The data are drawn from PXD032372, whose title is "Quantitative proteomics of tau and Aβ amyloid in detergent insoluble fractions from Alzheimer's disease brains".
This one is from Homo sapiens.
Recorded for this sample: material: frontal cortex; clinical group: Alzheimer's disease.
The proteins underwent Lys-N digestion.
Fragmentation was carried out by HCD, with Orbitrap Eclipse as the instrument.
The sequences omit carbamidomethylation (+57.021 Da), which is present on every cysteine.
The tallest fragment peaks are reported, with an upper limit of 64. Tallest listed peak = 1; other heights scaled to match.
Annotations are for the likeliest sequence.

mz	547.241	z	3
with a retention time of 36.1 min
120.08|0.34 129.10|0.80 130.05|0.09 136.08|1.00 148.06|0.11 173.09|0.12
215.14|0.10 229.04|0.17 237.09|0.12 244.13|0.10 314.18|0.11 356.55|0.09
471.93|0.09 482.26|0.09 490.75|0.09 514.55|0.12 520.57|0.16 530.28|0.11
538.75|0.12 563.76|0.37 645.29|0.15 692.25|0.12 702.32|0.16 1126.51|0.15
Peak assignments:
| m/z | ion |
|---|---|
| 120.08 | imm(F) |
| 136.08 | imm(Y) |
| 173.09 | y2-CH4SO+ |
| 237.09 | y2+ |
| 314.18 | b3+ |
| 563.76 | b10++ |
| 645.29 | b11++ |
| 702.32 | b12++ |
Peptide matches: {"KGQKYFDSGDYNM[Oxidation]A": 0.90}
Mods: oxidation on M13
Formula: C71H102N18O25S
Cleavages seen: 4 of 13
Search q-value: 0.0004
Residues the ladder does not order: K1-Q3, K4-D10, M13-A14